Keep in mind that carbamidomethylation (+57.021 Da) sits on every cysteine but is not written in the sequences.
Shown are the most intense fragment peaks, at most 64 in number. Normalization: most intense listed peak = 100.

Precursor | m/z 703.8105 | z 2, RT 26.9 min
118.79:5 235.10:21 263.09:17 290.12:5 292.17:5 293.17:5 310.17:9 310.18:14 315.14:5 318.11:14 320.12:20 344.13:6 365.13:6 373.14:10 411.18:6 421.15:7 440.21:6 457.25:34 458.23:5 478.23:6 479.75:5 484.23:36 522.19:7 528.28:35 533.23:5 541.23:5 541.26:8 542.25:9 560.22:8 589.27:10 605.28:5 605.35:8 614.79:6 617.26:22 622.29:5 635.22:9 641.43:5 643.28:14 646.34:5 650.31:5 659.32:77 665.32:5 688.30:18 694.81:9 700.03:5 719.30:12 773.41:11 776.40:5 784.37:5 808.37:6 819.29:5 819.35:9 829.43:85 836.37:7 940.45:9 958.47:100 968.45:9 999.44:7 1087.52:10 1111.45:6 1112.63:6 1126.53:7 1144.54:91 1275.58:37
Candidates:
#1 MMGEEGIMAFYK, confident
Chemical formula: C62H95N13O18S3; Calculated mass: 1405.6080 Da; Bonds covered: 10 of 11; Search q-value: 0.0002
Peaks accounted for:
235.10	a2
263.09	b2
292.17	y2-H2O
310.17	y2
318.11	int. MGE
373.14	int. GEEG
457.25	y3
479.75	y8++
528.28	y4
635.22	b6
659.32	y5
694.81	prec-H2O++
829.43	y7
940.45	y8-H2O
958.47	y8
1087.52	y9
1126.53	y10-H2O
1144.54	y10
1275.58	y11

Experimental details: For digestion, trypsin was used. Mass spectrometer: timsTOF Pro.